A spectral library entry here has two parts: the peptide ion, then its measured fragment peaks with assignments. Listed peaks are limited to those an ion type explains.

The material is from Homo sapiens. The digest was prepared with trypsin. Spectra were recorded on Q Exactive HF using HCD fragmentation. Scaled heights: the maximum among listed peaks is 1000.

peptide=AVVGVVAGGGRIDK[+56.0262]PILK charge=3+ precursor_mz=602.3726
129.103 <362> <y1-H2O>
130.087 <186> <y1-NH3>
143.118 <902> <a2>
147.113 <295> <y1>
171.113 <799> <b2>
256.166 <322> <internal VVG>
260.198 <257> <y2>
327.203 <323> <b4>
470.335 <207> <y4>
605.370 <340> <y11++>
640.888 <566> <y12++>
654.459 <230> <y5>
690.426 <752> <y13++>
739.958 <158> <y14++>
768.469 <1000> <y15++>
818.005 <818> <y16++>
Certainty: 0.90